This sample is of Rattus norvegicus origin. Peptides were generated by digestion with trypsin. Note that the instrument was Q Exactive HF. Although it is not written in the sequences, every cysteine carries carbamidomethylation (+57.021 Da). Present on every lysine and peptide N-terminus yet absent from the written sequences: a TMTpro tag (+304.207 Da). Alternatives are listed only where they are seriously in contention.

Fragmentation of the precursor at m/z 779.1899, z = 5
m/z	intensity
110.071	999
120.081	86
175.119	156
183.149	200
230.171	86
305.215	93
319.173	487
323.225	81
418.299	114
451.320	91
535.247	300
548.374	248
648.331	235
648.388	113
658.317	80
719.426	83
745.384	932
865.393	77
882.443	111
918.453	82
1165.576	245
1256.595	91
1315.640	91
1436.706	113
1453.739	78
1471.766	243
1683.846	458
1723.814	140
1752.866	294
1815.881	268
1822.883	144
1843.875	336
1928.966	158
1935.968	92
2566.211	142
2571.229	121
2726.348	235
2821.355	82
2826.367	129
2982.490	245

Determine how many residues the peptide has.
31 residues long.

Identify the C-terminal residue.
Arginine (R).

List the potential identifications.
  LTEACAHLRDPDCLLVATDRDPWHPLTDGSR (confident)

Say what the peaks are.
y1 at 175.12; y3 at 319.17; y5 at 535.25; y6 at 648.33; y7 at 745.38; y8 at 882.44; y10 at 1165.58; y12 at 1436.71; y15 at 1723.81; y16 at 1822.88; y17 at 1935.97; b1 at 418.30; b3 at 648.39; b4 at 719.43; b10 at 1471.77; b12 at 1683.85; b13 at 1843.88; b29^2+ at 1815.88; immonium H at 110.07; whole tag at 305.22

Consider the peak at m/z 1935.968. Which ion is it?
That's y17 at m/z 1935.968, in other words the last 17 residues (LVATDRDPWHPLTDGSR), charge 1+.

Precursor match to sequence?
By calculation the m/z is 779.1896, which means an error of +0.4 ppm.

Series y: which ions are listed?
y1, y3, y5, y6, y7, y8, y10, y12, y15, y16 and y17.

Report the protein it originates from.
Chronophin (Pdxp, Q8VD52), residues 155 to 185.